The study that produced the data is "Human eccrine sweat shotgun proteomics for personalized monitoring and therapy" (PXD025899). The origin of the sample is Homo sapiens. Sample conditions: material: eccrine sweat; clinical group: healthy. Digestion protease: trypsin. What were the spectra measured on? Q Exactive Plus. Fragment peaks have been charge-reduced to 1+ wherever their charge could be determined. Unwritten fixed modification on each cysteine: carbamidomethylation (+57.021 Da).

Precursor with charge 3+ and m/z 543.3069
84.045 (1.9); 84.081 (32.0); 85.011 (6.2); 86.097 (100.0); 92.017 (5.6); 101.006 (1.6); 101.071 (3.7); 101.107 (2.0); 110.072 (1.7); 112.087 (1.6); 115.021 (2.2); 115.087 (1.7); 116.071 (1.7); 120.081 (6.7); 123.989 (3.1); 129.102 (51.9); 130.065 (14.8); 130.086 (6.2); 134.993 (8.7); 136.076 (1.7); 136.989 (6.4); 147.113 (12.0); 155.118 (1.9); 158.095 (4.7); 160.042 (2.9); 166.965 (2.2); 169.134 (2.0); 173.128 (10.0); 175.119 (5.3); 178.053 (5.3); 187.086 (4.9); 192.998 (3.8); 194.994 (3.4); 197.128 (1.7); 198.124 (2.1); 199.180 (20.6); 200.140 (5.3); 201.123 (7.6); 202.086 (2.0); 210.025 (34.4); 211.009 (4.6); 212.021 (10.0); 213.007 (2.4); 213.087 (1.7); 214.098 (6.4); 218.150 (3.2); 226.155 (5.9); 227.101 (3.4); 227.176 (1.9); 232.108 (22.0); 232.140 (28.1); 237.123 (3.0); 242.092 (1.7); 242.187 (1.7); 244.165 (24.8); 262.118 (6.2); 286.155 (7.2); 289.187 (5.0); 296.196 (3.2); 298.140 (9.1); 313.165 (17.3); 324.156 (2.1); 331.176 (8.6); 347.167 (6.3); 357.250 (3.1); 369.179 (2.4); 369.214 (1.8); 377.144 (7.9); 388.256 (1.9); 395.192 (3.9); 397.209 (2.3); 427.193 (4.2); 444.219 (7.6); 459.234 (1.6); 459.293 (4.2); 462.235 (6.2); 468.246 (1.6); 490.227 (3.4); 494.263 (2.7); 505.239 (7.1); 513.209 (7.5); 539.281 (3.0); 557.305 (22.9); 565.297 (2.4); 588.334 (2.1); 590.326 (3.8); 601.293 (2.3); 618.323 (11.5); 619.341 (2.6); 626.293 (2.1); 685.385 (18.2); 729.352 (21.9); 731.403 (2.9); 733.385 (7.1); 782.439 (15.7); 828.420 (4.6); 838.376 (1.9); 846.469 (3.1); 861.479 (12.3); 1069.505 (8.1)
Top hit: LSLAKFDAPPEAVAAK (99%)
Modified residues: none | Elemental formula: C75H122N18O22 | Calculated mass: 1626.8981 Da | Mass error: +0.5 ppm | Explained intensity: 42% | Bond coverage: 9 of 15 | Observed mass: 1626.899 Da | Residues the ladder does not order: L1-S2, L3-A8
Fragment assignments: 147.113 = y1, 218.150 = y2, 289.187 = y3, 388.256 = y4, 459.293 = y5, 588.334 = y6, 685.385 = y7, 782.439 = y8, 201.123 = b2, 846.469 = b8, 129.102 = y1-18, 130.086 = y1-17, 200.140 = y2-18, 286.155 = y6-17^2+, 296.196 = b3-18, 173.128 = a2, 298.140 = int PEA, 324.156 = int PPE, 395.192 = int APPE, 397.209 = int PEAV, 462.235 = int AKFD, 468.246 = int PEAVA, 494.263 = int PPEAV, 539.281 = int PEAVAA, 565.297 = int PPEAVA, 84.045 = immonium E-18, 84.081 = immonium K-17, 86.097 = immonium L/I, 101.107 = immonium K, 120.081 = immonium F